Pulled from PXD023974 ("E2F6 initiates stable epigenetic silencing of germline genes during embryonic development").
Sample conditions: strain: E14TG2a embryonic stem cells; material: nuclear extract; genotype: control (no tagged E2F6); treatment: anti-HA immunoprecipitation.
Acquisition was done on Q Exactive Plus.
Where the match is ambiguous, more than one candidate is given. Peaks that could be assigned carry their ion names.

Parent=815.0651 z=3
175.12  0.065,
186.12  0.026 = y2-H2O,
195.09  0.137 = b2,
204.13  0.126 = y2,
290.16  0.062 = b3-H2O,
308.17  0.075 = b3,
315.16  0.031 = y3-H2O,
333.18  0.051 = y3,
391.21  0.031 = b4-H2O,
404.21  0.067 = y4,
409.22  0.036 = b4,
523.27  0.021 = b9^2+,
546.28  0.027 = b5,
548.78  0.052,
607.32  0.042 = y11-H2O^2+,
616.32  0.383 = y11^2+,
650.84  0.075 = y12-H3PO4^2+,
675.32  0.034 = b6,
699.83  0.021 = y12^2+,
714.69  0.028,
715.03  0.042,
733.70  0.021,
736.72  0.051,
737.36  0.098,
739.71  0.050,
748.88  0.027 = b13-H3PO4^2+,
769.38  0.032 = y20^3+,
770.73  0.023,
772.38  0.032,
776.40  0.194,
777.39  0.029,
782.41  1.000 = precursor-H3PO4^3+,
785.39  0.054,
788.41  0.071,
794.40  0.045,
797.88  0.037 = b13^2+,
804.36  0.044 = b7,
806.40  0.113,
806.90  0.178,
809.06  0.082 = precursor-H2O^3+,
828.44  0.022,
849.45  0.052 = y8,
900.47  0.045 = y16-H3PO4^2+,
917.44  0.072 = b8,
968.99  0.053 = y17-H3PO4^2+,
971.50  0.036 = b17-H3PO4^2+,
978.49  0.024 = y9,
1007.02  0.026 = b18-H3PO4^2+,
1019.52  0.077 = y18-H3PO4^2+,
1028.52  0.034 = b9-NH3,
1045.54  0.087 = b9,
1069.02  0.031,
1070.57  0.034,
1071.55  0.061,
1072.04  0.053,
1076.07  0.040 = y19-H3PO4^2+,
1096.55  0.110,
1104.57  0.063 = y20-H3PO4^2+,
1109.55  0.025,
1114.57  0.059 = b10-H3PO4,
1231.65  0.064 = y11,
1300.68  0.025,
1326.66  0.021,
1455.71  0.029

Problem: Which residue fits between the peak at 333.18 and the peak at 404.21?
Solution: Difference 71.03, in line with alanine (A) (residue mass 71.04).

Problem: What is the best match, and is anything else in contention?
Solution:
1) HGLTHEELKS[+79.9663]PREPGYKAEGK: firm